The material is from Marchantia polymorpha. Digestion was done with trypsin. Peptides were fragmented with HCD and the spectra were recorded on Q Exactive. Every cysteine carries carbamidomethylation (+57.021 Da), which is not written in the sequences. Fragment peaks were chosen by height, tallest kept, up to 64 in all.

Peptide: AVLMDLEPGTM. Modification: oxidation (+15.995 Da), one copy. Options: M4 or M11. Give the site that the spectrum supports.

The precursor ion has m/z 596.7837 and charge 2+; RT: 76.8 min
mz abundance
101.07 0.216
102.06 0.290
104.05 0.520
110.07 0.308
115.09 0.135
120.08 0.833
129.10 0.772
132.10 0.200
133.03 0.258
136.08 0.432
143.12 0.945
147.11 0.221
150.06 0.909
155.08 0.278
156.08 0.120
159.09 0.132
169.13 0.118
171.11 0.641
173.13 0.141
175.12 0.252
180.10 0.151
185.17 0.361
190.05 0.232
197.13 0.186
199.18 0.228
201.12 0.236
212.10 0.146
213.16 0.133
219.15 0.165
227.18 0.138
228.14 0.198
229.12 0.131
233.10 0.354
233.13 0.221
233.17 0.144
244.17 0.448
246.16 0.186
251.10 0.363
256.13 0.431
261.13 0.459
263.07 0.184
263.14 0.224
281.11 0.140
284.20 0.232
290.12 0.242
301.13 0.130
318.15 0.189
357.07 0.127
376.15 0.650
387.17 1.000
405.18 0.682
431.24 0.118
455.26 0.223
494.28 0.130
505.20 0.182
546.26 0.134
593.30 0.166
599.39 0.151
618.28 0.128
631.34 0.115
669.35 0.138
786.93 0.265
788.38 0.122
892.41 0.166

Result: site M4, AVLM[+15.9949]DLEPGTM. Take y1 at 150.06, y2 at 251.10 and y4 at 405.18: this evidence fits M4 and not M11.

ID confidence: very strong
Assignments:
150.06  y1
251.10  y2
405.18  y4
171.11  b2
284.20  b3
431.24  b4
546.26  b5
788.38  b7
233.10  y2-H2O
290.12  y3-H2O
387.17  y4-H2O
143.12  a2
256.13  int. PGT
376.15  int. LM[+15.9949]D
505.20  int. M[+15.9949]DLE
102.06  Imm-E
104.05  Imm-M